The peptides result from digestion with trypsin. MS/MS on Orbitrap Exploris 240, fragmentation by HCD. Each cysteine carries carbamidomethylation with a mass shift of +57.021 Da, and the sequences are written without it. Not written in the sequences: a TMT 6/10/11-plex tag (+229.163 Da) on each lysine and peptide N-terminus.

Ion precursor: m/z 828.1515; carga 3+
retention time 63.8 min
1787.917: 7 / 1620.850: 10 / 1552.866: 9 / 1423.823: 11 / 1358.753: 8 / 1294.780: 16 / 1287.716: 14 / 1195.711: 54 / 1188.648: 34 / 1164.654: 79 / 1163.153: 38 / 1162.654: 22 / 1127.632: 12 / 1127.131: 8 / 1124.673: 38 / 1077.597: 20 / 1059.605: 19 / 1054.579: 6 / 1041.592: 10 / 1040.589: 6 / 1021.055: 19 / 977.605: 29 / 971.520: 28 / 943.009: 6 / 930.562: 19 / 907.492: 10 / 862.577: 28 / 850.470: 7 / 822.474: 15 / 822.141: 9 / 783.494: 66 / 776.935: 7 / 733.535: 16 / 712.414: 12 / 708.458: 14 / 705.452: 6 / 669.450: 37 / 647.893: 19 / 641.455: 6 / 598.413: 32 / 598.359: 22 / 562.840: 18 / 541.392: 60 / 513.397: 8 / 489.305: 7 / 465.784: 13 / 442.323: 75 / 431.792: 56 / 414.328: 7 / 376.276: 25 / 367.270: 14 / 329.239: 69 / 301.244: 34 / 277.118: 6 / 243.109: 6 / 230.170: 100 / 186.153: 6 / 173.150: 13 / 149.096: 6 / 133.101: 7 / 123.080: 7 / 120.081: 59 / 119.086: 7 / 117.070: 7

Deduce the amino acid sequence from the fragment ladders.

Converting the precursor at m/z 828.1515 (3+) to neutral mass gives 2481.433 Da.

y ions read from the C-terminal end; the starting point is water plus a proton (19.018):
y1 376.276: +357.258 = K(+229.16)
y2 733.535: +357.259 = K(+229.16)
y3 862.577: +129.042 = E
y4 977.605: +115.028 = D
y5 1124.673: +147.068 = F
y6 1195.711: +71.038 = A
y7 1294.780: +99.069 = V
y8 1423.823: +129.043 = E
y9 1552.866: +129.043 = E
How far from the last y ion to MH+? 929.57 = unidentified residues

b series, N-terminal end first, starting from the mass of a proton (1.007):
b1 329.239: +328.232 = V with the terminal +229.16
b2 442.323: +113.084 = L/I
b3 541.392: +99.069 = V
b4 598.413: +57.021 = G
b5 669.450: +71.037 = A
b6 783.494: +114.044 = N
b7 930.562: +147.068 = F
b8 1059.605: +129.043 = E
b9 1188.648: +129.043 = E
b10 1287.716: +99.068 = V
b11 1358.753: +71.037 = A
b13 1620.850: +262.097 = a gap, perhaps D + F, or M + M
Gap between the last b ion and the whole peptide (MH+, less water): 843.58 = unidentified residues

Match = VLVGANFEEVAFDEKK, mass (calc.) = 2481.409 Da. Note that the steps do not separate L from I.

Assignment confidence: 0.99
Fragment ions: 230.170: tag ion | 442.323: b2 | 329.239: b1 | 783.494: b6 | 541.392: b3 | 120.081: F immonium | 431.792: y3(2+) | 1195.711: y6 | 1124.673: y5 | 669.450: b5 | 301.244: a1 | 1188.648: b9 | 598.413: b4 | 977.605: y4 | 862.577: y3 | 971.520: y13(2+) | 376.276: y1 | 598.359: y6(2+) | 1077.597: y15(2+) | 930.562: b7 | 1021.055: y14(2+) | 1059.605: b8 | 647.893: y7(2+) | 562.840: y5(2+) | 1294.780: y7 | 733.535: y2 | 822.474: precursor-NH3(3+) | 367.270: y2(2+) | 1287.716: b10 | 712.414: y8(2+) | 1423.823: y8 | 1620.850: b13 | 1041.592: b8-H2O | 907.492: y11(2+) | 1552.866: y9 | 822.141: precursor-H2O(3+) | 1358.753: b11 | 513.397: a3 | 489.305: y4(2+) | 776.935: y9(2+) | 414.328: a2 | 850.470: y10(2+) | 277.118: internal FE | 943.009: y12(2+) | 243.109: internal GAN | 641.455: a5